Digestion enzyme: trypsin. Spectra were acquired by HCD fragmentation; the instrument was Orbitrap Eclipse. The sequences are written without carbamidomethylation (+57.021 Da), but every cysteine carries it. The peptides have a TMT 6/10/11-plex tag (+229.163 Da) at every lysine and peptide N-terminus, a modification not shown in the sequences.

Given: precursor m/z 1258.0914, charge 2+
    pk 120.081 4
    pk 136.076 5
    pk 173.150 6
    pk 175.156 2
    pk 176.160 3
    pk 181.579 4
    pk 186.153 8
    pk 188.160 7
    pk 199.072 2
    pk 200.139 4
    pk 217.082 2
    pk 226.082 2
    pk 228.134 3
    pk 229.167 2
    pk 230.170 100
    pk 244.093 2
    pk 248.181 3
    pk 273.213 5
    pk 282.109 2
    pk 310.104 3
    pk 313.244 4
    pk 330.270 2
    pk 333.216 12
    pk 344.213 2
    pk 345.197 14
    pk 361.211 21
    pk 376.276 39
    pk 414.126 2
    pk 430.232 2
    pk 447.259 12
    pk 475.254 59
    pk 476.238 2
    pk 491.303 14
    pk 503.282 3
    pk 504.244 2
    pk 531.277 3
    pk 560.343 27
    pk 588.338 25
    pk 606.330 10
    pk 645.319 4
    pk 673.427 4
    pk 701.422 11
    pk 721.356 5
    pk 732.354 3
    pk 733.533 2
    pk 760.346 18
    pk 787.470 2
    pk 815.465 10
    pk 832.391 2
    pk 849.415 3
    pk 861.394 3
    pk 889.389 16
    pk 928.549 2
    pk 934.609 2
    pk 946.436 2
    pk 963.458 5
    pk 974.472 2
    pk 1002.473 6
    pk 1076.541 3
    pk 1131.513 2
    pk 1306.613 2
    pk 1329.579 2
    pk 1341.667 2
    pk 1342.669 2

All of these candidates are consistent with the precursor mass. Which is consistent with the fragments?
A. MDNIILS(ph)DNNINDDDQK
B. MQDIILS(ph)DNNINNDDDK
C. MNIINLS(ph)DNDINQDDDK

Option C.

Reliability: confident, 99%
Annotation:
200.139: int NI-CO
228.134: int NI
230.170: tag ion
244.093: int QD
333.216: a(1)
361.211: b(1)
376.276: y(1)
447.259: a(2)
475.254: b(2)
491.303: y(2)
560.343: a(3)
588.338: b(3)
606.330: y(3)
673.427: a(4)
701.422: b(4)
721.356: y(4)
787.470: a(5)
815.465: b(5)
832.391: y(5)-NH3
849.415: y(5)
928.549: b(6)
946.436: y(6)-NH3
963.458: y(6)
1076.541: y(7)
1306.613: b(9)-H2O
1341.667: b(10)-H3PO4
1342.669: b(10)-H3PO4 iso1